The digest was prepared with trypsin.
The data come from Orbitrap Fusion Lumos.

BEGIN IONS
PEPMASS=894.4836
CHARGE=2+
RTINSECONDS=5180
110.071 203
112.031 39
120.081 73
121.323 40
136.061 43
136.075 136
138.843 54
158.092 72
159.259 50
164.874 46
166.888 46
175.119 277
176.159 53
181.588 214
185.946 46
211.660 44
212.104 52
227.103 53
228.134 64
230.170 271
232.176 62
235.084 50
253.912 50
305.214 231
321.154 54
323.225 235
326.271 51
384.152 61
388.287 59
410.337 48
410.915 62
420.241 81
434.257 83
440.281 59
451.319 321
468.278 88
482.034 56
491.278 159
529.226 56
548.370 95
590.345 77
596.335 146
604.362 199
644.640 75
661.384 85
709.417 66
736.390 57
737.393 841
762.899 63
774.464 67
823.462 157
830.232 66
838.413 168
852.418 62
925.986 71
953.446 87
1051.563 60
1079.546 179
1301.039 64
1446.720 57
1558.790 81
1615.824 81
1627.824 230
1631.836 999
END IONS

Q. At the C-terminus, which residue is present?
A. Arginine, i.e. R.

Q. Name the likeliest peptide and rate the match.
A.
1) (+304.21)-YQINIDGTVAAYR, near certain

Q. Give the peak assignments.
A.
* 175.119 = y1
* 737.393 = y7
* 852.418 = y8
* 1079.546 = y10
* 468.278 = b1
* 596.335 = b2
* 709.417 = b3
* 823.462 = b4
* 1051.563 = b6
* 158.092 = y1-NH3
* 321.154 = y2-NH3
* 440.281 = a1
* 136.075 = immonium Y
* 305.214 = tag ion

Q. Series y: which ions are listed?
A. y1, y7, y8 and y10.

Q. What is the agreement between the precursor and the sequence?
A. From the calculated m/z, 894.4842, an error of -0.7 ppm follows.